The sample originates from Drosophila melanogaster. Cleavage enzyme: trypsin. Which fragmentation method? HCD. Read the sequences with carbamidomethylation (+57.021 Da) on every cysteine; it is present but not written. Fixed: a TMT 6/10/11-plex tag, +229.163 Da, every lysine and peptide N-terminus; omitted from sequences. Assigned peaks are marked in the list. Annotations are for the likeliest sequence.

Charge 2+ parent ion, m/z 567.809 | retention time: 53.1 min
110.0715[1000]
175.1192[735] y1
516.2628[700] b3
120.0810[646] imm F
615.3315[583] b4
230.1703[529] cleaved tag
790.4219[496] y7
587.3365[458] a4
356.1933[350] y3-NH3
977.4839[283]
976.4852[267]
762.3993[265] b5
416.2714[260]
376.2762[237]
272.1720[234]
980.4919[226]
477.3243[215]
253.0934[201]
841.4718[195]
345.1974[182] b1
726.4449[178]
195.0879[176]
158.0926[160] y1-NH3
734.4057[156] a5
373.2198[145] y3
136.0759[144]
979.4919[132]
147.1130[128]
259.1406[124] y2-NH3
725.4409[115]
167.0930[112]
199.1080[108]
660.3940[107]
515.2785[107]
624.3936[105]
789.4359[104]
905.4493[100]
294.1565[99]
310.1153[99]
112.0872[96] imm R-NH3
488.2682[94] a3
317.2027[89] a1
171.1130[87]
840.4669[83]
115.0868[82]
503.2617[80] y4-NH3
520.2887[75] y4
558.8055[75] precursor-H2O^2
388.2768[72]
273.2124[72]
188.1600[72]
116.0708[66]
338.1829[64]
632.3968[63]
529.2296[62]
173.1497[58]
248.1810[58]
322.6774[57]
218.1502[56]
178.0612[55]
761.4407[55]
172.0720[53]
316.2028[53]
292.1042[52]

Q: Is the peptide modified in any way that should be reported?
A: No modification to report.

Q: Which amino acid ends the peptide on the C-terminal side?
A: The residue is arginine (R).

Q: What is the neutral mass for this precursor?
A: Neutral mass = 2 × (m/z − 1.00728) = 1133.603 Da.

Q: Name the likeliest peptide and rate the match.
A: DGNVFPTR
Match confidence: high

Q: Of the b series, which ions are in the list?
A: b1, b3, b4 and b5.

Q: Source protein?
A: SAM50-like protein CG7639 (CG7639, Q9V784), residues 254 to 261.